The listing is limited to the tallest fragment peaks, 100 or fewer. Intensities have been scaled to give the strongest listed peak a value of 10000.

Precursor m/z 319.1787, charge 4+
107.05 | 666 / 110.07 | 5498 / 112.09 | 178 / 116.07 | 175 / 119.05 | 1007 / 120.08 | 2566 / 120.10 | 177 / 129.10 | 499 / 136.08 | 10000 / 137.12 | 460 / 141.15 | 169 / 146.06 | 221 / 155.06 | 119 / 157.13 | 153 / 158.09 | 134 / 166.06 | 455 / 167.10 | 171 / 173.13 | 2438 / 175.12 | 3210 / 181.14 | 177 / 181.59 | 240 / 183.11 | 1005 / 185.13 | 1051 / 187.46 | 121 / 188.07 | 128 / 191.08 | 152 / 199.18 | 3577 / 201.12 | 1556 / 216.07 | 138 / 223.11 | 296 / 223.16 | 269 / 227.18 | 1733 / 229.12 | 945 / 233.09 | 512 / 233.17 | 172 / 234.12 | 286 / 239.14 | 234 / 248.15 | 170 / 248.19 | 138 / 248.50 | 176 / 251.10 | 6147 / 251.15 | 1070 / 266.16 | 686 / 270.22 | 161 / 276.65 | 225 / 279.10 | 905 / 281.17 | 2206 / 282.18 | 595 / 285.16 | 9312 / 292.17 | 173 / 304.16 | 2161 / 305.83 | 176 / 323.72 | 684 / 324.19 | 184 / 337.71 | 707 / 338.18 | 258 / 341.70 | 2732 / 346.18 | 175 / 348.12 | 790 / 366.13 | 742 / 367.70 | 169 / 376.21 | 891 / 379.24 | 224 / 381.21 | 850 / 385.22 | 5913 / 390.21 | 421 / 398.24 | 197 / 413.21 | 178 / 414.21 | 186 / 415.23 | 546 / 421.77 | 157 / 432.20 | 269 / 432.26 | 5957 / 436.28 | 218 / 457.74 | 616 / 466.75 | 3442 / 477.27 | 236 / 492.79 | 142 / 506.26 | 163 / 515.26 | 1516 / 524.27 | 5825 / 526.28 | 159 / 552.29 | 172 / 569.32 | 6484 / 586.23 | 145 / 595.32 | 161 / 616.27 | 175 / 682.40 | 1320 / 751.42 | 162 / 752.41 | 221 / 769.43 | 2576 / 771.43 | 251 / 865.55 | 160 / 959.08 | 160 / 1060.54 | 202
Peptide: LLDYSLHKER
Reliability: 99%
Could also be: none
Modified residues: none
Calculated mass: 1272.6826 Da
Error: +2.4 ppm
Matched intensity: 82%
Taxon: Homo sapiens
Neutral mass: 1272.686 Da
Annotation: 110.07 imm(H); 112.09 imm(R-NH3); 136.08 imm(Y); 158.09 y1-NH3+; 173.13 internal-SL-CO; 175.12 y1+; 183.11 internal-SL-H2O; 199.18 a2+; 201.12 internal-SL; 223.11 internal-YS-CO; 223.16 internal-LH-CO; 227.18 b2+; 229.12 internal-LD; 233.09 internal-YS-H2O; 251.10 internal-YS; 251.15 internal-LH; 266.16 internal-HK; 276.65 y4-NH3++; 279.10 internal-DY; 285.16 y4++; 304.16 y2+; 324.19 b8+++; 338.18 internal-SLH; 341.70 y5++; 348.12 internal-DYS-H2O; 366.13 internal-DYS; 376.21 y6-H2O++; 385.22 y6++; 415.23 y3-NH3+; 432.26 y3+; 457.74 y7-H2O++; 466.75 y7++; 515.26 y8-H2O++; 524.27 y8++; 552.29 y4-NH3+; 569.32 y4+; 682.40 y5+; 751.42 y6-H2O+; 752.41 y6-NH3+; 769.43 y6+

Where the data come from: The biological material was derived from Homo sapiens. Sample conditions: extract: whole proteome; method: triplex SILAC (light/medium/heavy), basic reversed-phase fractionation, Q Exactive; silac mix: light DMSO, medium lenalidomide 1 uM, heavy lenalidomide 10 uM; fraction: 08. Digested with trypsin. Dissociation method: HCD.